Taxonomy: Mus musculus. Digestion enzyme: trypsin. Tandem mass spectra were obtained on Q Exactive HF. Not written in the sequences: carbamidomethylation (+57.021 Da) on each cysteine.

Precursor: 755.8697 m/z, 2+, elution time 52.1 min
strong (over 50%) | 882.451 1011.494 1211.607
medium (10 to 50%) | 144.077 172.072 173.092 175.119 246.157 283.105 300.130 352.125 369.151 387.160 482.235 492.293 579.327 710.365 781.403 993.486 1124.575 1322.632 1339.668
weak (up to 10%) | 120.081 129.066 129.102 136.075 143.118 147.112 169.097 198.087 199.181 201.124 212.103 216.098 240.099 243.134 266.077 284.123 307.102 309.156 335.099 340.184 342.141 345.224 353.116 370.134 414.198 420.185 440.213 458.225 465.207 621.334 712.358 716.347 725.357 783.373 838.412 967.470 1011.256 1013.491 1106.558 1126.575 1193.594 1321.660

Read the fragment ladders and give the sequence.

The 2+ precursor at m/z 755.8697 corresponds to a neutral mass of 1509.725 Da.

For the y series, read from the C-terminus and start from water plus a proton (19.018):
y1 175.119: +156.101 = R
y2 246.157: +71.038 = A
y3 345.224: +99.067 = V
y4 492.293: +147.069 = F
y5 579.327: +87.034 = S
y6 710.365: +131.038 = M
y7 781.403: +71.038 = A
y8 882.451: +101.048 = T
y9 1011.494: +129.043 = E
y10 1124.575: +113.081 = L/I
y11 1211.607: +87.032 = S
y12 1339.668: +128.061 = Q
From the final y ion to the whole peptide (MH+): 171.06 = a gap that may be G + N (this step gives no order)

From a start of one proton (1.007), the b ions read from the N-terminal end:
b 172.072: +171.065 = a gap that may be G + N (this step gives no order)
b 300.130: +128.058 = Q
b 387.160: +87.030 = S

These steps get as far as <171.065>QSLETAMSFVAR, leaving the gaps open. Mass does not tell L from I, so L stands for either.

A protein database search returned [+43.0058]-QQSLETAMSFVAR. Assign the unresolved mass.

171.065 = [+43.0058]-Q (calculated 171.064)
The whole peptide comes to 1509.725 Da, against 1509.725 measured.

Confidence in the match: strong
What each peak is:
Imm-F: 120.081
a1: 144.077
b1: 172.072
internal-TA: 173.092
y1: 175.119
internal-QS-H2O: 198.087
internal-SL: 201.124
internal-QS: 216.098
internal-LE: 243.134
y2: 246.157
b2-NH3: 283.105
b2: 300.130
y3: 345.224
b3-H2O: 369.151
b3-NH3: 370.134
b3: 387.160
internal-QSLE: 458.225
b4-H2O: 482.235
y4: 492.293
y5: 579.327
y6: 710.365
y7: 781.403
y8: 882.451
y9-H2O: 993.486
y9: 1011.494
y10-H2O: 1106.558
y10: 1124.575
y11-H2O: 1193.594
y11: 1211.607
y12-H2O: 1321.660
y12-NH3: 1322.632
y12: 1339.668